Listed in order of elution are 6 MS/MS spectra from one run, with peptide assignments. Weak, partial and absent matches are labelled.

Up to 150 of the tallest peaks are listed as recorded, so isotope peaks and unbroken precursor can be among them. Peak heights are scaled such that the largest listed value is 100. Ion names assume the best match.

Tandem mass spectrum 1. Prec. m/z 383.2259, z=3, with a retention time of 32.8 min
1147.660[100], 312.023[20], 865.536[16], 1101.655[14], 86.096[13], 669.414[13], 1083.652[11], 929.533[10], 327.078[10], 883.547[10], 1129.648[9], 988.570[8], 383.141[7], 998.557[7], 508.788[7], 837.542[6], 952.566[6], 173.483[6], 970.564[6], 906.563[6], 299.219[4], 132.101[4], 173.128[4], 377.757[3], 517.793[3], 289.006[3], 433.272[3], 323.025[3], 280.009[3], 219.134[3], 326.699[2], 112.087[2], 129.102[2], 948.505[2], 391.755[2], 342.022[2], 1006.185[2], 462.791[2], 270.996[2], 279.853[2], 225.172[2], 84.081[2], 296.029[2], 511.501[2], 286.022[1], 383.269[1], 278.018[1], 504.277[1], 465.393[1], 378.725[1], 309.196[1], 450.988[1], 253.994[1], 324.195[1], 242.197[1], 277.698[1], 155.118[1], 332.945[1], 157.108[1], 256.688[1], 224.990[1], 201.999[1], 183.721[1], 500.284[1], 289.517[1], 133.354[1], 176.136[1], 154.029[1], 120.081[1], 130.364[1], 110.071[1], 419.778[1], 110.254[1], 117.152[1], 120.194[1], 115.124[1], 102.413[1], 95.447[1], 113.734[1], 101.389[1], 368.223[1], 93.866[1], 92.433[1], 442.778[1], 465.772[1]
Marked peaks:
precursor 1147.660
b7-CH4SO 865.536
imm L/I 86.096
b5 669.414
b7 929.533
b8-H2O 998.557
b8^2 508.788
b8-CH4SO 952.566
y1 132.101
y2 219.134
b5-NH3^2 326.699
imm R-NH3 112.087
b6^2 391.755
imm K-NH3 84.081
a2 242.197
b4^2 277.698
Candidate sequences:
1. RIKRDIM(ox)SI (confidence 0.90)

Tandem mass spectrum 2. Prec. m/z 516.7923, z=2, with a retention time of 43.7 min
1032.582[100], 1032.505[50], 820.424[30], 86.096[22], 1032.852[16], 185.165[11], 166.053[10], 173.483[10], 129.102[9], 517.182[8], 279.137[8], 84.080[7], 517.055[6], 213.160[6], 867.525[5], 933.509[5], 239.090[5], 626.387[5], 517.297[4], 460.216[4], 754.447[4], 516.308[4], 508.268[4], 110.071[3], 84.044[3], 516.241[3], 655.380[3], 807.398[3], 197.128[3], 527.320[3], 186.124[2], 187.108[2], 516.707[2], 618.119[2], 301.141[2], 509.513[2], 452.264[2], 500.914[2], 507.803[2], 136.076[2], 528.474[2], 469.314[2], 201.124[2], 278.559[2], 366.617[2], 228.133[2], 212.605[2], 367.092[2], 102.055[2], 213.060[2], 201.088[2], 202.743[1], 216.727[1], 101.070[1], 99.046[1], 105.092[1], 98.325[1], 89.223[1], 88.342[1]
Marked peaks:
precursor 1032.582
y7 820.424
imm L/I 86.096
a2 185.165
y1 166.053
y2 279.137
imm K-NH3 84.080
b2 213.160
b8 867.525
y8 933.509
b6 626.387
b7 754.447
imm E-H2O 84.044
b5 527.320
imm E 102.055
imm Q 101.070
Candidate sequences:
1. VLGKEVQLM(ox) (confidence 0.95)

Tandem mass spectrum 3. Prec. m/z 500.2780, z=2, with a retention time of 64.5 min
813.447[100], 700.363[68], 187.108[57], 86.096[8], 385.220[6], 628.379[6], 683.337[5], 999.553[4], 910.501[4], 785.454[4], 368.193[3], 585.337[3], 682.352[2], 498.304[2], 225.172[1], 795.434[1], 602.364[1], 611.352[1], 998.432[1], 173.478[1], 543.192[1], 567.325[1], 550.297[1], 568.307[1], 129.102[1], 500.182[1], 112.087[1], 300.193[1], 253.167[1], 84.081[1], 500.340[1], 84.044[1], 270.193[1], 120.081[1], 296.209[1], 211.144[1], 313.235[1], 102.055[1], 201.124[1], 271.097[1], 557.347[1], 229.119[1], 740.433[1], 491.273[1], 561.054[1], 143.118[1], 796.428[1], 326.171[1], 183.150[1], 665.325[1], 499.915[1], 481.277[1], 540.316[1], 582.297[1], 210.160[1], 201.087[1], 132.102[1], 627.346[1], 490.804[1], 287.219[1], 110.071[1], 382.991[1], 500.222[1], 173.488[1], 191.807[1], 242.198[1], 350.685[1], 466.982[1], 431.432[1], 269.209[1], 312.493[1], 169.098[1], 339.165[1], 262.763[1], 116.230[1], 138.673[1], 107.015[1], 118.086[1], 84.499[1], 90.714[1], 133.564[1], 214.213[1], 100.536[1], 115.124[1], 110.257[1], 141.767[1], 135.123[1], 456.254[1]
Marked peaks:
b7 813.447
b6 700.363
y2 187.108
imm L/I 86.096
b3 385.220
b6-NH3 683.337
precursor 999.553
b8 910.501
a7 785.454
b3-NH3 368.193
b5 585.337
b6-H2O 682.352
b4 498.304
b7-H2O 795.434
b5-H2O 567.325
b5-NH3 568.307
imm R-NH3 112.087
y3 300.193
b2-NH3 253.167
b2 270.193
int LP 211.144
int IS 201.124
int LD 229.119
precursor-H2O^2 491.273
int DLP 326.171
int LP-CO 183.150
b4-NH3 481.277
a2 242.198
b6^2 350.685
y2-H2O 169.098
Candidate sequences:
1. RLDISDLPA (confidence 0.98)

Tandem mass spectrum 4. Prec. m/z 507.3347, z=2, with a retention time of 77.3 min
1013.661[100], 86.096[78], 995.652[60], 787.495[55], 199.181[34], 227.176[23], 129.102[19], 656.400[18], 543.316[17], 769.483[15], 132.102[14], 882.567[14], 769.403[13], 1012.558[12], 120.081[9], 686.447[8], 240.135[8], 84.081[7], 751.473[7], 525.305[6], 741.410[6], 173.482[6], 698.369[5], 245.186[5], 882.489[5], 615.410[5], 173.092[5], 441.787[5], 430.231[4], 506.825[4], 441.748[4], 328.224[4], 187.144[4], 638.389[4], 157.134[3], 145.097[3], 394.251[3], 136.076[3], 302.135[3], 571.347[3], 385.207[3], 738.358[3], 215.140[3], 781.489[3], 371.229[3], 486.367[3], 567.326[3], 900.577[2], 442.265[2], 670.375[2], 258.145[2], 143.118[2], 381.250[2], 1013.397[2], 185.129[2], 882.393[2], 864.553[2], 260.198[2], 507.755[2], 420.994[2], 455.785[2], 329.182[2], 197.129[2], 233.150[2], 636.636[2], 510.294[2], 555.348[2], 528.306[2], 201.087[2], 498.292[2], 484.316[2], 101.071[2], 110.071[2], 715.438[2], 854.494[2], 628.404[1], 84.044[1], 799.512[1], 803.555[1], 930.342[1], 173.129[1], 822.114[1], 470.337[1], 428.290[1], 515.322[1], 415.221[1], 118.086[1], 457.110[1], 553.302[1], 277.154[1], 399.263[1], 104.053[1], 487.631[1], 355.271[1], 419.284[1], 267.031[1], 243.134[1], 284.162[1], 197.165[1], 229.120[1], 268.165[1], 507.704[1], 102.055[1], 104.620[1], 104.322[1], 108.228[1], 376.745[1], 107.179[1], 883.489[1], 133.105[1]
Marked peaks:
precursor 1013.661
imm L/I 86.096
y8 787.495
a2 199.181
b2 227.176
b7 656.400
b8 769.483
y1 132.102
b9 882.567
y7 686.447
int GLS-H2O 240.135
b8-H2O 751.473
y2 245.186
y6 615.410
int TA 173.092
b3 328.224
int IT-CO 187.144
b7-H2O 638.389
int TA-CO 145.097
int IT 215.140
int GLSI 371.229
y9 900.577
int GLS 258.145
b4-H2O 381.250
b9-H2O 864.553
int AGLS 329.182
int IT-H2O 197.129
a7 628.404
b4 399.263
y1+i 133.105
Candidate sequences:
1. IITAGLSILL (confidence 0.90)
2. IITAGSLILL (confidence 0.05)
Two adjacent residues could be the other way round.

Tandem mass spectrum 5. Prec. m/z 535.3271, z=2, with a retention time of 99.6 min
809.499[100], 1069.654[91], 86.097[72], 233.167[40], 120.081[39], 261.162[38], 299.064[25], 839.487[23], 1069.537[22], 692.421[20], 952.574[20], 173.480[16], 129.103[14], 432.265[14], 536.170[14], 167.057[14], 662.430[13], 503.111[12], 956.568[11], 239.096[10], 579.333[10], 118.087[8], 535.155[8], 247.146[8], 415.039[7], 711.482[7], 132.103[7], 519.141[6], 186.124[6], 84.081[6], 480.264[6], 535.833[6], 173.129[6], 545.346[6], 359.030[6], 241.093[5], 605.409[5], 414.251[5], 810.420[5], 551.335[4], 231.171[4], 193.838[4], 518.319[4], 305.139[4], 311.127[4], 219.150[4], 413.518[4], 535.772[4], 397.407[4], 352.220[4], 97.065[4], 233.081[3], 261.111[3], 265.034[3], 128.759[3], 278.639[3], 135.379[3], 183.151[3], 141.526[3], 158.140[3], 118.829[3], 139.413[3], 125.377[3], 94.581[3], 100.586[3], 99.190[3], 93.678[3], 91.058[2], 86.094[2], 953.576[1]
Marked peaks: nothing assigned
Candidate sequences: unidentified

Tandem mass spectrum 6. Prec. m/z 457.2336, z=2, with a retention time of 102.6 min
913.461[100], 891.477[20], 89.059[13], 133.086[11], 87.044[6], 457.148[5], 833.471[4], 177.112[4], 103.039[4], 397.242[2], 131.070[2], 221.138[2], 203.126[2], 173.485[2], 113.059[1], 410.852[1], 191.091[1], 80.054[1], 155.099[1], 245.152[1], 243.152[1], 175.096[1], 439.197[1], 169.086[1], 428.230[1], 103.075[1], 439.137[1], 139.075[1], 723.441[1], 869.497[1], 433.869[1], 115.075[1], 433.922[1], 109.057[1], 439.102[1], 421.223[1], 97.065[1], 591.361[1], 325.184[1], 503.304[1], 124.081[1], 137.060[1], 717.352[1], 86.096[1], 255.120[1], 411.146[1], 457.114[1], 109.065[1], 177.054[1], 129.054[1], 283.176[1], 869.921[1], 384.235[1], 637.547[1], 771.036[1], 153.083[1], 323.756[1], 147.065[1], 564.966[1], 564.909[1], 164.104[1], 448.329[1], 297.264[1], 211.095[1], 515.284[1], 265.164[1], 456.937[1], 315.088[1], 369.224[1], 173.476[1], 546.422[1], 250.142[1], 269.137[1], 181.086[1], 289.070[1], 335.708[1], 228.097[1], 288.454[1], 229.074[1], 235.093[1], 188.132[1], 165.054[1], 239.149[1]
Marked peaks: nothing assigned
Candidate sequences: unidentified

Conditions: Taxon: Homo sapiens. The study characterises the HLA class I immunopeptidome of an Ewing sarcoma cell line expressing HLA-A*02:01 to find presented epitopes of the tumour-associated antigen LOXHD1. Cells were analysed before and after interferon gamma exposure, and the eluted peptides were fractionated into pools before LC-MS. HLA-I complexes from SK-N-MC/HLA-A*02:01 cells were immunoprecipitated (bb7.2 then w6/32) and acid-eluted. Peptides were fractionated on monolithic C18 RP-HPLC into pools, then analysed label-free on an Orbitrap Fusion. Recorded for this sample: run type: fraction series; strain: SK-N-MC expressing HLA-A*02:01; material: cells; health: Ewing sarcoma; treatment: untreated; extract: HLA class I peptides (bb7.2 immunoprecipitation); fraction: 10. Digestion enzyme: none used. The experiment used Orbitrap Fusion as its mass spectrometer.